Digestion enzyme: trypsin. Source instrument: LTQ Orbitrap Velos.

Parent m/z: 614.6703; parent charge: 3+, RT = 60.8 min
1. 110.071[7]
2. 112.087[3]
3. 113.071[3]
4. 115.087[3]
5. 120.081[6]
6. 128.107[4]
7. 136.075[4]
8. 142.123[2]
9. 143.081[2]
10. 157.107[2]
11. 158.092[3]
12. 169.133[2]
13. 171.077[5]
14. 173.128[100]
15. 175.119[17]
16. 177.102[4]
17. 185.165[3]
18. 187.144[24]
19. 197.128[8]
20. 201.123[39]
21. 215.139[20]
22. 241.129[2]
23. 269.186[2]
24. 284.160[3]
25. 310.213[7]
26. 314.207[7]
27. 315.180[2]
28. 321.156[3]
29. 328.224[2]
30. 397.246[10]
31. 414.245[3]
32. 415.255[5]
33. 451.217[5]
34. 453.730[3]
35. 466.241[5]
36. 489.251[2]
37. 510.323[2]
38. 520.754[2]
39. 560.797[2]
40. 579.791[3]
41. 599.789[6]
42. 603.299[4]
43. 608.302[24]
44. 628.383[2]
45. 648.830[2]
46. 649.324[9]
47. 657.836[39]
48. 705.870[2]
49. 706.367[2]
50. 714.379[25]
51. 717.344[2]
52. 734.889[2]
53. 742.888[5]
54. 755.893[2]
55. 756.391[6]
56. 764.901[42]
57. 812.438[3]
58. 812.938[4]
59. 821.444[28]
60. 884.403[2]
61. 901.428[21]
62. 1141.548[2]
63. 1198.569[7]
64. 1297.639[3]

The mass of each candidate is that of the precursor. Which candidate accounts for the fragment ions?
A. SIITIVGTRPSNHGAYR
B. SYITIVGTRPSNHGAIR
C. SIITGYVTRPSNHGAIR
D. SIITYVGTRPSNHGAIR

A, namely SIITIVGTRPSNHGAYR.

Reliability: 99%
Annotation: {"173.128": "a2", "764.901": "y14²⁺", "657.836": "y12²⁺", "201.123": "b2", "821.444": "y15²⁺", "714.379": "y13²⁺", "608.302": "y11²⁺", "187.144": "int IT-CO", "901.428": "y8", "215.139": "int IT", "175.119": "y1", "397.246": "b4-H2O", "649.324": "y12-NH3²⁺", "197.128": "int IT-H2O", "314.207": "b3", "1198.569": "y11-NH3", "310.213": "int IIT-H2O", "110.071": "imm. H", "756.391": "y14-NH3²⁺", "599.789": "y11-NH3²⁺", "466.241": "y4", "415.255": "b4", "451.217": "y8²⁺", "812.938": "y15-NH3²⁺", "603.299": "y5", "136.075": "imm. Y", "112.087": "imm. R-NH3", "1297.639": "y12-NH3", "321.156": "y2-NH3", "812.438": "y15-H2O²⁺", "579.791": "y10²⁺", "158.092": "y1-NH3", "414.245": "int VGTR", "755.893": "y14-H2O²⁺", "884.403": "y8-NH3", "520.754": "y9-NH3²⁺", "1141.548": "y10-NH3", "706.367": "y13-NH3²⁺ isotope", "705.870": "y13-NH3²⁺", "157.107": "y1-H2O", "648.830": "y12-H2O²⁺", "510.323": "b5-H2O", "717.344": "y6", "328.224": "int IIT"}